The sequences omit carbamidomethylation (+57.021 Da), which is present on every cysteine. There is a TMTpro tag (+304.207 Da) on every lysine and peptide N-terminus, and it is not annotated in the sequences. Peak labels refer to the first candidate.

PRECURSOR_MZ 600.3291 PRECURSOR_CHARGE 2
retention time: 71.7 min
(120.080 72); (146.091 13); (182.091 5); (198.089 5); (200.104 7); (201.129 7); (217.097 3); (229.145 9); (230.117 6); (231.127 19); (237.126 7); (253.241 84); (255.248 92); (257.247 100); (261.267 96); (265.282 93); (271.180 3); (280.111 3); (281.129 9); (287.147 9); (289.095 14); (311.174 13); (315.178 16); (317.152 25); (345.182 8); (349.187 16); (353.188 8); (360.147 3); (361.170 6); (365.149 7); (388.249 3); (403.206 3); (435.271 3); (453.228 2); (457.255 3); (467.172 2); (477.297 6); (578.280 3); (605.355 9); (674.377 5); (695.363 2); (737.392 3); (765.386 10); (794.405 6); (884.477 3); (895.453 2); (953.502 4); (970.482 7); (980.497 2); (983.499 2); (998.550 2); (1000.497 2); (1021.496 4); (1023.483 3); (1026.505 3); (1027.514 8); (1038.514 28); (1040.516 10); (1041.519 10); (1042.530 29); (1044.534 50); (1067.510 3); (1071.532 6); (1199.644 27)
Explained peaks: 435.271 is y(3) +FLR, 477.297 is b(2) +TA, 605.355 is b(3) +Q, 765.386 is b(4) +C, 578.280 is y(4)-NH3, 737.392 is a(4), 1199.644 is p, 120.080 is Imm-F
Leading candidate: TAQCFLR (confidence 0.90)
Modified residues: only the fixed ones; Molecular formula: C46[13C]7H87N13[15N]2O14S; Calculated monoisotopic mass: 1198.6453 Da; Precursor error: -1.4 ppm; Explained intensity: 13%; Neutral mass: 1198.644 Da; Residues whose order the peaks leave open: T1-A2, F5-R7

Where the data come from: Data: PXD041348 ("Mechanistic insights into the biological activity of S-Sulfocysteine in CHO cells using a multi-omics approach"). The biological source of the sample is Cricetulus griseus. Sample conditions: run type: fraction series; strain: CHO-K1 GS; material: cells; extract: tryptic peptides, high pH reversed-phase fraction; fraction: fraction 3. Cleavage enzyme: trypsin. Instrument: timsTOF Pro.